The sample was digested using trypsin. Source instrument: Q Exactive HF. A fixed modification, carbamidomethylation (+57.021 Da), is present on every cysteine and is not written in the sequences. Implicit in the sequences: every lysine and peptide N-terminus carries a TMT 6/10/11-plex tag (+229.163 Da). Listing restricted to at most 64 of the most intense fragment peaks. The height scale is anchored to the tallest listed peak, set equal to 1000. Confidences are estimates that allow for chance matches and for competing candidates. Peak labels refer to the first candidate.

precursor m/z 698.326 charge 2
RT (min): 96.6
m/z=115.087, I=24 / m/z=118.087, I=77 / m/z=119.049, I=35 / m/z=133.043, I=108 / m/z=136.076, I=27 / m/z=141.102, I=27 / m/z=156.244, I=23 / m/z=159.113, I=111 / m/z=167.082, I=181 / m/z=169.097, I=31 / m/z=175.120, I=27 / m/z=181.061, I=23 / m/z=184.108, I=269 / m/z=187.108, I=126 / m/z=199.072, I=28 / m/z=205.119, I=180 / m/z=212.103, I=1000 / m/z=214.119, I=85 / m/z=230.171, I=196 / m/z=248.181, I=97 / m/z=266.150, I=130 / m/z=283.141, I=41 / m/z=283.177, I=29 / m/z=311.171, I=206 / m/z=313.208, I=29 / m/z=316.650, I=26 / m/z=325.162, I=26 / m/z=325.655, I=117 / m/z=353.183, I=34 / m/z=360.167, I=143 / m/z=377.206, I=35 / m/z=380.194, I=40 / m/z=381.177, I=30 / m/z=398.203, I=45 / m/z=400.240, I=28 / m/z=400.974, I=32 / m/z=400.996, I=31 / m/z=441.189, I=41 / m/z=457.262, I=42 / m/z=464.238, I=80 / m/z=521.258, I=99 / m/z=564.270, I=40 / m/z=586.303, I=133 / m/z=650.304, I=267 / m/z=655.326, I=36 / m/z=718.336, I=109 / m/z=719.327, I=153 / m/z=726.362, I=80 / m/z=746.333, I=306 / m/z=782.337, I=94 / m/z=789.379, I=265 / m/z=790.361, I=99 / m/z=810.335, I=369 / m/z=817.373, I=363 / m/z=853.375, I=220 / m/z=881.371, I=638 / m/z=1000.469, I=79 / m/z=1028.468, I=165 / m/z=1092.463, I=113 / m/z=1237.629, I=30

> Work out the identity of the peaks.
118.09 (y1), 205.12 (y2), 377.21 (b1), 464.24 (b2), 521.26 (b3), 650.30 (b4), 810.34 (b5), 881.37 (b6), 1092.46 (b8), 187.11 (y2-H2O), 400.24 (b2-CH4SO), 457.26 (b3-CH4SO), 586.30 (b4-CH4SO), 746.33 (b5-CH4SO), 817.37 (b6-CH4SO), 1028.47 (b8-CH4SO), 782.34 (a5), 853.38 (a6), 283.14 (internal-APN), 311.17 (internal-PNV), 398.20 (internal-PNVS), 133.04 (immonium C(cam)), 230.17 (whole tag)

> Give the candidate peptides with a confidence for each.
M[+15.9949]SGECAPNVSV (secure)

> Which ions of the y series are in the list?
y1 and y2.